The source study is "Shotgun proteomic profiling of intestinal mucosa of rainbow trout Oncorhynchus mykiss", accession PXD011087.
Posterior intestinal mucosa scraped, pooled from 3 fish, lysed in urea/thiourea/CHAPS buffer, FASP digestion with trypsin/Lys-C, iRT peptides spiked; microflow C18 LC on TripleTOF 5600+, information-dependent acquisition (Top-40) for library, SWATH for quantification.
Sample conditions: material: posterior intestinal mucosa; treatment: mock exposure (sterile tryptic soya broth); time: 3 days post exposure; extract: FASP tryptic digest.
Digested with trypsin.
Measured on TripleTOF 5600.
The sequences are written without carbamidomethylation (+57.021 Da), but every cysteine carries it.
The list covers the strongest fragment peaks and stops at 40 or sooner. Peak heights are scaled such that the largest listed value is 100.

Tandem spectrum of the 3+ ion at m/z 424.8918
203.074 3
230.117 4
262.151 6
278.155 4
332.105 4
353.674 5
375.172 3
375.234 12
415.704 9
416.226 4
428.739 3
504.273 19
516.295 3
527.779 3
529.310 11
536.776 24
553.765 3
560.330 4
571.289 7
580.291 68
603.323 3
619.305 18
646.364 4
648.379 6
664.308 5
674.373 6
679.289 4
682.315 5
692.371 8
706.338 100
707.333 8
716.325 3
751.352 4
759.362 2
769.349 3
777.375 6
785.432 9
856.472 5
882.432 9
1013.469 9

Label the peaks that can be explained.
y2+ +MK 278.155; y5+ +KEI 648.379; y6+ +H 785.432; y7+ +A 856.472; y7++ 428.739; y9++ +SE 536.776; y10++ +S 580.291; b8+ 882.432; y10-H2O++ 571.289

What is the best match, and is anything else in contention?
1. ISSEAHKEIMK: 99%
Probably mixed in: AASDELSR (2+, m/z 424.71): y2+ 262.151; y3+ 375.234; y5+ 619.305; y6+ 706.338; y7+ 777.375